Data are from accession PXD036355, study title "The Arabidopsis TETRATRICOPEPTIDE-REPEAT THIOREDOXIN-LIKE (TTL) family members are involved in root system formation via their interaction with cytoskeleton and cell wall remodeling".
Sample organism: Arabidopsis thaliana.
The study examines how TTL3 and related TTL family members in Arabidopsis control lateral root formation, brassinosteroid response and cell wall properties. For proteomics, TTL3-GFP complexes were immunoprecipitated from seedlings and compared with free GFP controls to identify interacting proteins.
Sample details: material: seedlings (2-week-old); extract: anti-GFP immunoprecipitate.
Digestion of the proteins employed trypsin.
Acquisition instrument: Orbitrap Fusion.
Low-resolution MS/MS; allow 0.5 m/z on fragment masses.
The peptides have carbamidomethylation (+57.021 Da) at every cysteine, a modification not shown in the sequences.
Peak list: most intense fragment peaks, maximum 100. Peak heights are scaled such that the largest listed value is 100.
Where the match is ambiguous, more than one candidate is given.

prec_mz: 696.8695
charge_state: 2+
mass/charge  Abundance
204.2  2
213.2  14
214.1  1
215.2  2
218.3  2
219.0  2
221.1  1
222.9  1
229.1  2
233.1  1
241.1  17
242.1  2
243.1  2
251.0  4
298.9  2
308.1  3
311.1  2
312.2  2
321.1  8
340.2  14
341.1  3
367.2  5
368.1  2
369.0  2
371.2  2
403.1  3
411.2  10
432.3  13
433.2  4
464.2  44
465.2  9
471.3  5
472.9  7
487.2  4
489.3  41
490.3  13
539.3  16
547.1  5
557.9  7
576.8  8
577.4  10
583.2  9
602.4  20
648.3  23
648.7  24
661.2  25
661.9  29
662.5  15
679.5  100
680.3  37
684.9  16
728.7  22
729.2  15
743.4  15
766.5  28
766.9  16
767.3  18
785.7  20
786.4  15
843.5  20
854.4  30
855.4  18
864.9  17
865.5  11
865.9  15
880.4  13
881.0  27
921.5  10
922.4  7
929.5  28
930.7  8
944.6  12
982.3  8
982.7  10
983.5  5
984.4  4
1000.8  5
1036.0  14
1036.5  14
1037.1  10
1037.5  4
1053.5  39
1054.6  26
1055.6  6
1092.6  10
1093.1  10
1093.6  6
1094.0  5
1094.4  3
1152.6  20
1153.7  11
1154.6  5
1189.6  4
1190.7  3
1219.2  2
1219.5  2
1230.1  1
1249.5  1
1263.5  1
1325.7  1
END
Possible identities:
1. (+26)-TLVAQGFWPYGK | 85%
Monoisotopic mass: 1391.7238 Da
Precursor error: +0.5 ppm
Share of listed intensity explained: 29%
Bonds covered: 8 of 11
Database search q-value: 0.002
Order taken from the database: T1-L2, G6-F7, G11-K12
Assignments: y3 at 367.2 | y4 at 464.2 | y7 at 854.4 | y9 at 1053.5 | y10 at 1152.6 | y10++ at 576.8 | b2 at 241.1 | b3 at 340.2 | b4 at 411.2 | b5 at 539.3 | b7 at 743.4 | b8 at 929.5 | b10 at 1189.6 | y9-NH3 at 1036.5 | a2 at 213.2 | a3 at 312.2 | y4 iso1 at 465.2 | y7 iso1 at 855.4 | y9 iso1 at 1054.6 | y10 iso1 at 1153.7 | b10 iso1 at 1190.7